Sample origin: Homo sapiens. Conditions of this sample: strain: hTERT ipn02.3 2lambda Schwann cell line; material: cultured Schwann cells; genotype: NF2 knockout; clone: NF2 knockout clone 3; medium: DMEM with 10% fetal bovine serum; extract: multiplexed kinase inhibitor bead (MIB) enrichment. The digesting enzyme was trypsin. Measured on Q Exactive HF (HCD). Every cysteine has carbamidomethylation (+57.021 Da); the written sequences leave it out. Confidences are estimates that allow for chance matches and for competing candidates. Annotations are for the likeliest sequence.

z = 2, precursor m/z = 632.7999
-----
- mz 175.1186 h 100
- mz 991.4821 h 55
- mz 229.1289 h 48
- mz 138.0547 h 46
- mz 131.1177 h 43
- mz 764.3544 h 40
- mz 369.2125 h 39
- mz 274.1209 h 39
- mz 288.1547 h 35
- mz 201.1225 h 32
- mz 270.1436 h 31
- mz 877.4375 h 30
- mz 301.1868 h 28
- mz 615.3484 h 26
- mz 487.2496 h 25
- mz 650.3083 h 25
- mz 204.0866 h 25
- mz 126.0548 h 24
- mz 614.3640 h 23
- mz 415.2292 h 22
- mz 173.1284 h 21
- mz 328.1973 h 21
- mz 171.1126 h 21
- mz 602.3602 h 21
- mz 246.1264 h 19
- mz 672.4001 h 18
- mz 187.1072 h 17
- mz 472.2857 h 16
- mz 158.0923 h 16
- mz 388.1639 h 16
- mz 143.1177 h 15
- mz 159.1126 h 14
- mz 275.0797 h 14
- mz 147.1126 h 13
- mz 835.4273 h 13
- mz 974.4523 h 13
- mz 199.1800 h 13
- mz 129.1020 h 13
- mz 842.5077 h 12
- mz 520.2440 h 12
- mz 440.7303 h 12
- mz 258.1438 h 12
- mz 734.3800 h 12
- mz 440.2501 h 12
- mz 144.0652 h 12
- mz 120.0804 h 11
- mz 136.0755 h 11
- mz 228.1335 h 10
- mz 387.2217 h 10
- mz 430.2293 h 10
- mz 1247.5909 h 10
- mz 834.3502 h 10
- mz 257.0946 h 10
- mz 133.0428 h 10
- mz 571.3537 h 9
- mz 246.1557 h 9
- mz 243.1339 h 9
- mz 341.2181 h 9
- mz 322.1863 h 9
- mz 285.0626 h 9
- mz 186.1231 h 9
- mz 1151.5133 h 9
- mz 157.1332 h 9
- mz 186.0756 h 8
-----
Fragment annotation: 147.1126 -> y1 +K, 301.1868 -> y3 +GP, 430.2293 -> y4 +E, 487.2496 -> y5 +G, 650.3083 -> y6 +Y, 764.3544 -> y7 +N, 877.4375 -> y8 +L, 991.4821 -> y9 +N, 1151.5133 -> y10 +C, 274.1209 -> b2 +LC, 388.1639 -> b3 +N, 129.1020 -> y1-18, 974.4523 -> y9-17, 246.1264 -> a2, 133.0428 -> imm. C(cam), 136.0755 -> imm. Y
Best candidate: LCNLNYGEGPK
Chance of being right: 99%
PTMs: only the fixed ones | Molecular formula: C54H85N15O18S | Monoisotopic mass: 1263.5918 Da | Mass error: -5.2 ppm | Protein: Sorting and assembly machinery component 50 homolog (SAMM50, Q9Y512) | Residues: 402-412 | Observed mass: 1263.585 Da